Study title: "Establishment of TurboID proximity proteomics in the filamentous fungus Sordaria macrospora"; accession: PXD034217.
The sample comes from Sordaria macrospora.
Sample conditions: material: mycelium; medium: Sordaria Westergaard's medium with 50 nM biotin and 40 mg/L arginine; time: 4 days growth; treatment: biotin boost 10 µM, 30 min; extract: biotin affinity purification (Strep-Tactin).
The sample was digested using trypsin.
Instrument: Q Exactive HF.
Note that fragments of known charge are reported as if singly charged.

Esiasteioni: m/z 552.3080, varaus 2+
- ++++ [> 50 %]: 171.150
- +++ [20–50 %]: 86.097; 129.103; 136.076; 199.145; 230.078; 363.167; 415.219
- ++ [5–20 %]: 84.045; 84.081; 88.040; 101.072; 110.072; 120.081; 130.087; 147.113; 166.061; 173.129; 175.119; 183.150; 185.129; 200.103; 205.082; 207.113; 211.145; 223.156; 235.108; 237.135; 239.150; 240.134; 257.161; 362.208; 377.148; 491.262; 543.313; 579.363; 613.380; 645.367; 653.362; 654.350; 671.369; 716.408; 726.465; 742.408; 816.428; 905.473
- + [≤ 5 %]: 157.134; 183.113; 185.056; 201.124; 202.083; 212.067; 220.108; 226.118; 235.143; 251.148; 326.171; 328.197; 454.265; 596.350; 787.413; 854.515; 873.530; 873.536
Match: VVYAQKPLDA
Match confidence: 99%
Runners-up: none in contention
Modifications: none; Formula: C51H82N12O15; Monoisotopic mass: 1102.6023 Da; Error: -0.7 ppm; Explained intensity: 61%; Bond coverage: 6 of 9; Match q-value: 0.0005; Observed mass: 1102.601 Da; Stretches of unproven order: P7-L8, D9-A10
Fragment annotation:
y2	205.082
y4	415.219
y5	543.313
y6	671.369
y7	742.408
y8	905.473
b2	199.145
b3	362.208
y6-18	653.362
y6-17	654.350
a2	171.150
int. PL-28	183.150
int. AQ	200.103
int. YA-28	207.113
int. PL	211.145
int. YA	235.108
int. QK	257.161
int. PLD	326.171
int. AQK	328.197
int. YAQ	363.167
int. KPLD	454.265
int. YAQK	491.262
immonium Q-17	84.045
immonium K-17	84.081
immonium L/I	86.097
immonium D	88.040
immonium Q	101.072
immonium Y	136.076